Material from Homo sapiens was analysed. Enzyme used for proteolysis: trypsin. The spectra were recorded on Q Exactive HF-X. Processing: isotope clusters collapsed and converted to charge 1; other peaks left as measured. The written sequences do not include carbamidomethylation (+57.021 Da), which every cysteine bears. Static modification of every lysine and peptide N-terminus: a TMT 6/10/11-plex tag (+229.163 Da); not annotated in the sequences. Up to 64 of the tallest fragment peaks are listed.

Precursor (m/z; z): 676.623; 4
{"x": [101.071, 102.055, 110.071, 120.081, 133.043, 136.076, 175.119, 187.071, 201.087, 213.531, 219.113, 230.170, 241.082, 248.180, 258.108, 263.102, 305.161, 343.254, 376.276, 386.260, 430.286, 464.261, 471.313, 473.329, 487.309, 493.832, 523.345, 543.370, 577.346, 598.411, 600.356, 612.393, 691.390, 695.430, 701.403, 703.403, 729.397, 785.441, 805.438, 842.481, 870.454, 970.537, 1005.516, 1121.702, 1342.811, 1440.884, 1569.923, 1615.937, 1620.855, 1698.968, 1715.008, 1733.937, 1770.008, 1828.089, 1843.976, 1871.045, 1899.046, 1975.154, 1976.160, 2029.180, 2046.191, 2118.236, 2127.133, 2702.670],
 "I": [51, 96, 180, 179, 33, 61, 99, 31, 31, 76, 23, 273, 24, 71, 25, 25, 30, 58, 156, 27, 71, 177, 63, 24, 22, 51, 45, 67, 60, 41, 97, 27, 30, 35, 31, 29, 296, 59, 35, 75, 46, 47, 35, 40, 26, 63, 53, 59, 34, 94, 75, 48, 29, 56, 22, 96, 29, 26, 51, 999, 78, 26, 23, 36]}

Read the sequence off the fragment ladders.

In neutral form, the 4+ precursor at m/z 676.623 has a mass of 2702.463 Da.

Stepping through the y ions from the C-terminus, beginning from water plus a proton (19.018):
y1 175.119: +156.101 = R
y? 464.261: +289.142 = a gap of unknown composition
y? 577.346: +113.085 = L/I
y? 691.390: +114.044 = N
y? 805.438: +114.048 = N
y? 1005.516: +200.078 = possibly A + E
y? 1620.855: +615.339 = a gap of unknown composition
y? 1733.937: +113.082 = L/I
Whole peptide (MH+) minus the last y ion: 969.53 = a gap of unknown composition

The b ladder begins at 1.007 (a proton) and is read from the N-terminus:
b1 343.254: +342.247 = L/I with the terminal +229.16
b2 471.313: +128.059 = Q
b3 600.356: +129.043 = E
b4 729.397: +129.041 = E
b5 842.481: +113.084 = L/I
b6 970.537: +128.056 = Q
b8 1440.884: +470.347 = possibly K(+229.16) + L/I
b9 1569.923: +129.039 = E
b10 1698.968: +129.045 = E
b11 1770.008: +71.040 = A
b12 1899.046: +129.038 = E
b14 2127.133: +228.087 = possibly M + P, or N + N

Joining the ladders at b 1440.884 and y 1620.855: 357.26 = K(+229.16)

So far the sequence reads LQEELQLKEEAENNL[289.142]R, with masses in place of the unread parts. Each L may be isoleucine.

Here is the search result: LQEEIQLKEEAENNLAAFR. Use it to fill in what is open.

AAF accounts for the 289.142 gap (calc. 289.143).
Peptide mass: 2702.464 Da (calculated).

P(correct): 99%
Ion assignments: 101.07 -> imm. Q | 102.06 -> imm. E | 120.08 -> imm. F | 175.12 -> y1 | 230.17 -> tag ion | 305.16 -> y2-NH3 | 343.25 -> b1 | 464.26 -> y4 | 471.31 -> b2 | 577.35 -> y5 | 600.36 -> b3 | 691.39 -> y6 | 701.40 -> a4 | 729.40 -> b4 | 805.44 -> y7 | 842.48 -> b5 | 970.54 -> b6 | 1005.52 -> y9 | 1440.88 -> b8 | 1569.92 -> b9 | 1620.86 -> y12 | 1698.97 -> b10 | 1733.94 -> y13 | 1770.01 -> b11 | 1843.98 -> y14-H2O | 1871.05 -> a12 | 1899.05 -> b12 | 2127.13 -> b14